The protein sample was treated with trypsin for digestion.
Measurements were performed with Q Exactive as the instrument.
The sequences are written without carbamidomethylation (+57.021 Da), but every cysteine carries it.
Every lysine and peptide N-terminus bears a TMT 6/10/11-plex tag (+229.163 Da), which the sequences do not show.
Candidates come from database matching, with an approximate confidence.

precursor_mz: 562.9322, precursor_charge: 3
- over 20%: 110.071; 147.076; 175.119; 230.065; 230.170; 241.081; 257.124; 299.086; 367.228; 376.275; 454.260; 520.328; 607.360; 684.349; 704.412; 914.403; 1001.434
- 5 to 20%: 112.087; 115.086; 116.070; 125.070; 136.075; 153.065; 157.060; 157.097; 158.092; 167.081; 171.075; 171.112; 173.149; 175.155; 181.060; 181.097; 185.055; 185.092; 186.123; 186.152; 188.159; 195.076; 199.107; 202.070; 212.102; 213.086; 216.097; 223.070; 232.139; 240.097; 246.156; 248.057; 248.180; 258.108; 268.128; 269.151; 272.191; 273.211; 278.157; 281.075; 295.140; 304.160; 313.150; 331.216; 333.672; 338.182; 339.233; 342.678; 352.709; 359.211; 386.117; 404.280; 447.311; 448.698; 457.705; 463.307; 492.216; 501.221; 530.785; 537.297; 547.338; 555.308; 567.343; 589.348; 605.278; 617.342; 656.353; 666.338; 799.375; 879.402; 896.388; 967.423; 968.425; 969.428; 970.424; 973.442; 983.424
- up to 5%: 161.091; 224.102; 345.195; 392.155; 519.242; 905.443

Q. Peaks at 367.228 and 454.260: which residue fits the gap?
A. The step is 87.032; serine (S) has residue mass 87.032 and matches it.

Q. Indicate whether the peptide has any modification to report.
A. Yes, the peptide bears deamidation on N5.

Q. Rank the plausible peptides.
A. HSTEN[Deamidated]DSPTNVQQ
Match probability: 99%

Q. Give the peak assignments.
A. cleaved tag 230.170 | b1 367.228 | b6 914.403 | y1 147.076 | b4 684.349 | b7 1001.434 | y2-H2O 257.124 | immonium H 110.071 | b2 454.260 | y2-NH3 258.108 | b5 799.375 | b3 555.308 | b6^2 457.705 | internal PTN 313.150 | b7^2 501.221 | a7 973.442 | b7-H2O^2 492.216 | a1 339.233 | b7-H2O 983.424 | b4^2 342.678 | a4 656.353 | b6-H2O 896.388 | internal PTN-H2O 295.140 | b3-H2O 537.297 | b3-H2O^2 269.151 | b6-H2O^2 448.698 | b4-H2O^2 333.672 | b4-H2O 666.338 | b3^2 278.157

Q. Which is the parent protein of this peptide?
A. Protein farnesyltransferase/geranylgeranyltransferase type-1 subunit alpha (FNTA, P49354), residues 367 to 379.

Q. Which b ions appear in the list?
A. b1, b2, b3, b4, b5, b6 and b7.

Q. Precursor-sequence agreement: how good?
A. Theoretical m/z = 562.9305, thus error = +3.1 ppm.

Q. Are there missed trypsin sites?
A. Missed cleavages: none.